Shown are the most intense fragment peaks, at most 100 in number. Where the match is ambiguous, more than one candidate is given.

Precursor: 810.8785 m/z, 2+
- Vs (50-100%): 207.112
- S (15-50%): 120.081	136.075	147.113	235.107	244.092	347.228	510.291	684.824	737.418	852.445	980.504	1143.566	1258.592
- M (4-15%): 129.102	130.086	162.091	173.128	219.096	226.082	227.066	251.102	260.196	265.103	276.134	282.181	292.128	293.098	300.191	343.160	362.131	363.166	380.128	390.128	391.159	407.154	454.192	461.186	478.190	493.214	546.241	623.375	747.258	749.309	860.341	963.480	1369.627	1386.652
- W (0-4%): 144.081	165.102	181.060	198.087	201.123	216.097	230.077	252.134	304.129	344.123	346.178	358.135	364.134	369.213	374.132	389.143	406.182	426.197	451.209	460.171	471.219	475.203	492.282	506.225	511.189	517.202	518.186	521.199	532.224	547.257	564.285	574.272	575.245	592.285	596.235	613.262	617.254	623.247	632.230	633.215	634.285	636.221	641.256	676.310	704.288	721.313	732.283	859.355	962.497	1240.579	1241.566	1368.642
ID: SFQDYQDNIYSIK
Chance of being right: 99%
Molecular formula: C73H105N17O25
Theoretical neutral mass: 1619.7468 Da
Precursor mass error: -2.7 ppm
Share of listed intensity explained: 75%
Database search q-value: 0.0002
Taxon: Segatella baroniae
Measured neutral mass: 1619.742 Da
Residues the ladder does not order: S1-F2
Peaks accounted for: 207.112: a_2, 510.291: y_4, 1258.592: y_10, 852.445: y_7, 347.228: y_3, 244.092: internal QD, 980.504: y_8, 1143.566: y_9, 235.107: b_2, 120.081: imm. F, 136.075: imm. Y, 684.824: y_11-H2O++, 147.113: y_1, 737.418: y_6, 963.480: y_8-NH3, 478.190: b_4, 1369.627: y_11-NH3, 260.196: y_2, 407.154: internal QDY, 623.375: y_5, 130.086: y_1-NH3, 1386.652: y_11, 363.166: b_3, 276.134: internal FQ, 129.102: y_1-H2O, 343.160: internal DNI, 391.159: internal FQD, 292.128: internal YQ, 251.102: internal YS, 173.128: internal SI-CO, 358.135: internal QDN, 369.213: y_6++, 1241.566: y_10-NH3, 641.256: b_5, 962.497: y_8-H2O, 471.219: internal QDNI, 492.282: y_4-H2O, 216.097: internal QD-CO, 201.123: internal SI, 230.077: internal DN, 521.199: internal YQDN, 613.262: a_5, 623.247: b_5-H2O, 506.225: internal DNIY, 1240.579: y_10-H2O, 1368.642: y_11-H2O

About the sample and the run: Source species: Segatella baroniae B14. Protein digestion was performed with trypsin. Run on Q Exactive HF, fragmented with HCD.